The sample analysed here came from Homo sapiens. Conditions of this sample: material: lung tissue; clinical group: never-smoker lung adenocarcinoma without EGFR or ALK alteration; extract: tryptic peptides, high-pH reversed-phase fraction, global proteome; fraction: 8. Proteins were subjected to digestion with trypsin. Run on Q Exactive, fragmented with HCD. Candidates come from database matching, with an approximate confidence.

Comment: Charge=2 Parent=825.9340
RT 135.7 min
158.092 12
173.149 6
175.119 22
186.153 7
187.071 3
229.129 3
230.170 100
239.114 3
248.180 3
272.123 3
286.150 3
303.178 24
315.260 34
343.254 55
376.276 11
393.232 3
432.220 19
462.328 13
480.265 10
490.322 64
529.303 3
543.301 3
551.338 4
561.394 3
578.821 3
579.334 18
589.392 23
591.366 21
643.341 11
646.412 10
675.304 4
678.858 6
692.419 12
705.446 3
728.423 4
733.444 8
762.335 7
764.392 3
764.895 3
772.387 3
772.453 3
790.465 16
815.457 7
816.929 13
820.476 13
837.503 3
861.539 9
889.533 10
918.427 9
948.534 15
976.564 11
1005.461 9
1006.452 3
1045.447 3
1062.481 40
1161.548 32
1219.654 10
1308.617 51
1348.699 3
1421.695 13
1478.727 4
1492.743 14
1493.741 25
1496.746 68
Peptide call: [+229.1629]-LFVGSGVSGGEEGAR, 0.99
Modifications: a TMT 6/10/11-plex tag on the N-terminus
Theoretical neutral mass: 1649.8576 Da
Precursor mass error: -2.5 ppm
Matched intensity: 67%
Cleavages seen: 11 of 14
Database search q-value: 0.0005
Source protein: 6-phosphogluconate dehydrogenase, decarboxylating (PGD, P52209)
Protein positions: 122-136
Order not fixed by the main ion series: G9-E11, G13-A14
Assignments: whole tag = 230.170 | b2 = 490.322 | b1 = 343.254 | y14 = 1308.617 | y12 = 1062.481 | a1 = 315.260 | y13 = 1161.548 | y3 = 303.178 | b3 = 589.392 | y1 = 175.119 | y4 = 432.220 | b6 = 790.465 | precursor-18^2+ = 816.929 | a2 = 462.328 | y1-17 = 158.092 | b8 = 976.564 | b4 = 646.412 | b7 = 889.533 | b11 = 1219.654 | y10 = 918.427 | y11 = 1005.461 | a7 = 861.539 | b5 = 733.444 | y8 = 762.335 | y7 = 675.304 | y3-17 = 286.150 | y12-17 = 1045.447 | a3 = 561.394 | internal GE = 187.071 | y2-17 = 229.129 | a5 = 705.446 | b6-18 = 772.453 | b12 = 1348.699